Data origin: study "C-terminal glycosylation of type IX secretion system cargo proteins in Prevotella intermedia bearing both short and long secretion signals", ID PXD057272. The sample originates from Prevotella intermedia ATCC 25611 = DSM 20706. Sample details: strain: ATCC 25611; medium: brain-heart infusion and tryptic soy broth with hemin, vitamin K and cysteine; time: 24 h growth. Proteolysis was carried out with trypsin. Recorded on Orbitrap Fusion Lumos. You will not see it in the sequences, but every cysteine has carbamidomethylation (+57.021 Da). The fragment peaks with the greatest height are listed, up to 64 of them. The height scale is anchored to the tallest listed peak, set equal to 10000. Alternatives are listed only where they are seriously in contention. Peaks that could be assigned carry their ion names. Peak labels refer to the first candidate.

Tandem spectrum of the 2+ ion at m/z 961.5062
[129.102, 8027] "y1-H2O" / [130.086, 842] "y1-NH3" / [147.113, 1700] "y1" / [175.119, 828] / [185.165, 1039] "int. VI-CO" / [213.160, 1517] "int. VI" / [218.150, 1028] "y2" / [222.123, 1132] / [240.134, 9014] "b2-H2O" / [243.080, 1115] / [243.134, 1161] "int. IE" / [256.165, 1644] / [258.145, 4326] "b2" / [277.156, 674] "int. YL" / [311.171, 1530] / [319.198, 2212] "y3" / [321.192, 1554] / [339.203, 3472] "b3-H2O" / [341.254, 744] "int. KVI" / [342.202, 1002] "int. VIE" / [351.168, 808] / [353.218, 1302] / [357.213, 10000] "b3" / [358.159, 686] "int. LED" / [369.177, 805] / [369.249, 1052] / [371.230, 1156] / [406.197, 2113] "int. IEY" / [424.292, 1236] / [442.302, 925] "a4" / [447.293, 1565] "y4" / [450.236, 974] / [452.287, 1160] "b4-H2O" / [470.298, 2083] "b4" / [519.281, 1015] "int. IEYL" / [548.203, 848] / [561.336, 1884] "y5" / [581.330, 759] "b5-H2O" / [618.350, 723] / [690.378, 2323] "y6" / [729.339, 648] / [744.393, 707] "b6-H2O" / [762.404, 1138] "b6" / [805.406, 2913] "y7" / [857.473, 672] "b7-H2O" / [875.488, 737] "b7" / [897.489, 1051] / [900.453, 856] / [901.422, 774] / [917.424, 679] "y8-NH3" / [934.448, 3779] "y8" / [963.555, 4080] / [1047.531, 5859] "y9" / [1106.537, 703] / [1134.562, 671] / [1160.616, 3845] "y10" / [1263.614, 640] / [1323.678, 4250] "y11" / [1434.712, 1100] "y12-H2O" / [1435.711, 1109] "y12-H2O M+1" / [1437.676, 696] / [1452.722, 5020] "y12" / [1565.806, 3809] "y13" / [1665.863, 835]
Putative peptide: EKVIEYLLEDENKTAK, probability 99%
Calculated monoisotopic mass: 1921.0044 Da
Error: -3.4 ppm
Observed mass: 1920.998 Da